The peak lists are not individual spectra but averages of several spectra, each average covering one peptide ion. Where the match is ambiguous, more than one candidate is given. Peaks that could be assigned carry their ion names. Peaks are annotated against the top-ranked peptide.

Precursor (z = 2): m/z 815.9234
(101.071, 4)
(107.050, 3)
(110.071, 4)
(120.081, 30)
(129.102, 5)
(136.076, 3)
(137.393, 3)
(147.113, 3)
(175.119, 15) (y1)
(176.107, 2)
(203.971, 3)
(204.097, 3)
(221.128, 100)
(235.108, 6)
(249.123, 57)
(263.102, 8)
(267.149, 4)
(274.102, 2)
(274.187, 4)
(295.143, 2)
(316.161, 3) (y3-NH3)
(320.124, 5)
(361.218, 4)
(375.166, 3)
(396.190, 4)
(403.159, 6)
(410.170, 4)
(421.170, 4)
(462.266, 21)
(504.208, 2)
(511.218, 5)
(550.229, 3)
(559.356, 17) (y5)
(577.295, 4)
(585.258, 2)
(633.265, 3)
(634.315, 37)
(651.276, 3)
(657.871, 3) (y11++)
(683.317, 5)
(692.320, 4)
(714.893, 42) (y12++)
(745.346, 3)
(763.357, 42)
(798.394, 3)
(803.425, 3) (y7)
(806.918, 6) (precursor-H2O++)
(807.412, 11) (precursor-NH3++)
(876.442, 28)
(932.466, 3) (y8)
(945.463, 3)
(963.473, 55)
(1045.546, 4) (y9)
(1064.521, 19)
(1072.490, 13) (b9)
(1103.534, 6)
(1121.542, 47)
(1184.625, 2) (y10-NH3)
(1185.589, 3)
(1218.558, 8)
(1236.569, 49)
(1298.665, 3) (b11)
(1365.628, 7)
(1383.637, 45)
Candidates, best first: {"SN(deam)NIRIEEDLLGTR": "98%"}
Matched intensity: 15% | Taxon: Escherichia coli

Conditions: The sample was taken from Escherichia coli. Fragmentation was carried out by HCD.